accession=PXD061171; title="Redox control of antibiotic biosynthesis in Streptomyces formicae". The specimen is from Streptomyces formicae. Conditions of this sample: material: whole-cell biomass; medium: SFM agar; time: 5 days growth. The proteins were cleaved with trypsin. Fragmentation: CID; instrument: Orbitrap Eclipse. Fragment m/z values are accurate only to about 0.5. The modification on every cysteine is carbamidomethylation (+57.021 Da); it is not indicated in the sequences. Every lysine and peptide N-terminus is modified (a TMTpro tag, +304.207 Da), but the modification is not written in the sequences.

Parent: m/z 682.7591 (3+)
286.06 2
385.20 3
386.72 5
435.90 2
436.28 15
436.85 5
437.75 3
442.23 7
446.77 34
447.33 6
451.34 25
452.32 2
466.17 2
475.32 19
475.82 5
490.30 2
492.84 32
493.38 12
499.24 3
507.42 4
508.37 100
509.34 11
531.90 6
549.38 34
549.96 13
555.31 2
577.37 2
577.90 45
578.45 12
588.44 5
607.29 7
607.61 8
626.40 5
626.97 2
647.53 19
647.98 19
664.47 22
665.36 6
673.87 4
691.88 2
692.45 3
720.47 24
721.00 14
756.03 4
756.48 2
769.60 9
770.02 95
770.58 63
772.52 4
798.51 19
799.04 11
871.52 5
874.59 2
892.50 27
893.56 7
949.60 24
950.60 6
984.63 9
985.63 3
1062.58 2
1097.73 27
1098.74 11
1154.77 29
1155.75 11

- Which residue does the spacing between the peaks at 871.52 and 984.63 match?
  A gap of 113.11 fits leucine or isoleucine (L/I), residue mass 113.08.

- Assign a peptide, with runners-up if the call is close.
  * SGPLIVLIGPMGVGK - almost certain, 99%

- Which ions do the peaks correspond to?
  436.28 = b6 2+, 446.77 = y6 2+, 451.34 = y1, 452.32 = y1 iso1, 475.32 = y7 2+, 492.84 = b7 2+, 508.37 = y2, 509.34 = y2 iso1, 531.90 = y8 2+, 549.38 = b8 2+, 577.90 = b9 2+, 588.44 = y9 2+, 626.40 = b10 2+, 664.47 = y4, 665.36 = y4 iso1, 720.47 = b12 2+, 770.02 = b13 2+, 772.52 = b5, 798.51 = b14 2+, 871.52 = b6, 874.59 = y6-H2O, 892.50 = y6, 893.56 = y6 iso1, 949.60 = y7, 950.60 = y7 iso1, 984.63 = b7, 985.63 = b7 iso1, 1062.58 = y8, 1097.73 = b8, 1098.74 = b8 iso1, 1154.77 = b9, 1155.75 = b9 iso1